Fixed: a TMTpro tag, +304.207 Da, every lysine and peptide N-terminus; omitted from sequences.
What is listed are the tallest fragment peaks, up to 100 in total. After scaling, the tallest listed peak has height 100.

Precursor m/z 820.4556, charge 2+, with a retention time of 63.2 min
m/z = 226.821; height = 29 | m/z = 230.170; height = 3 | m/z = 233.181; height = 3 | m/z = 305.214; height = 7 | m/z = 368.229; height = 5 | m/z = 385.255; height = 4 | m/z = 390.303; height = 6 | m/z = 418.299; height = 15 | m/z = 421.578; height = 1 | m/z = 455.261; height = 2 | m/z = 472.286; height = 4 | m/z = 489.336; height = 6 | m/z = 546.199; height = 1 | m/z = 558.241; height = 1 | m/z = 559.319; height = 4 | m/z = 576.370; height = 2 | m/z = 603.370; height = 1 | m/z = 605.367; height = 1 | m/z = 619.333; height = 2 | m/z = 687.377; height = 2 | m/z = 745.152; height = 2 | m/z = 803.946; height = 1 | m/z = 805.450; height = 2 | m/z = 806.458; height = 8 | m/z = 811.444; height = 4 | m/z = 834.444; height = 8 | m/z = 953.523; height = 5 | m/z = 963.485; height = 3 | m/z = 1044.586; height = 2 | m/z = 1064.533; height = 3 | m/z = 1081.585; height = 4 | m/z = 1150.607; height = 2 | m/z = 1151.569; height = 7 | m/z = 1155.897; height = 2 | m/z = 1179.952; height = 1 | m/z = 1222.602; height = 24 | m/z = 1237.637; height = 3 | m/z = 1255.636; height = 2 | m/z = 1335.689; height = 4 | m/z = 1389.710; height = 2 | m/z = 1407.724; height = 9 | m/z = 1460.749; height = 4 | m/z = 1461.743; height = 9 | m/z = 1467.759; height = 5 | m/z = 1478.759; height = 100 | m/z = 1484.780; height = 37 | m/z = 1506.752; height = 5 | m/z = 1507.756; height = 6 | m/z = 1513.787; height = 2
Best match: IASTEFQSSPLR
Assignment confidence: almost certain, 99%
Calculated monoisotopic mass: 1638.8902 Da; Precursor error: +3.9 ppm; Share of listed intensity explained: 36%; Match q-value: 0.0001; Protein: Molybdopterin oxidoreductase, iron-sulfur binding subunit (hmoA, Q6MML9); Organism: Bdellovibrio bacteriovorus; Measured neutral mass: 1638.897 Da; Order not shown by the fragments: P10-R12
Peaks accounted for: 385.255 is y3, 472.286 is y4, 559.319 is y5, 687.377 is y6, 834.444 is y7, 963.485 is y8, 1064.533 is y9, 1151.569 is y10, 1222.602 is y11, 418.299 is b1, 489.336 is b2, 576.370 is b3, 806.458 is b5, 953.523 is b6, 1081.585 is b7, 1255.636 is b9, 368.229 is y3-NH3, 455.261 is y4-NH3, 1150.607 is b8-H2O, 1237.637 is b9-H2O, 1335.689 is b10-NH3, 390.303 is a1, 811.444 is parent-H2O++, 305.214 is cleaved tag

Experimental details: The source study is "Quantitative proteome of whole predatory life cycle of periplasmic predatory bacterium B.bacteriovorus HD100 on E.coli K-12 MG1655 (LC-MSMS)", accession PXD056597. The sample material stems from Bdellovibrio bacteriovorus HD100. Sample details: strain: HD100 and K-12 MG1655; material: cell pellet; genotype: wild type; medium: Ca/HEPES buffer. The sample was digested using trypsin. Measured on Orbitrap Fusion Lumos.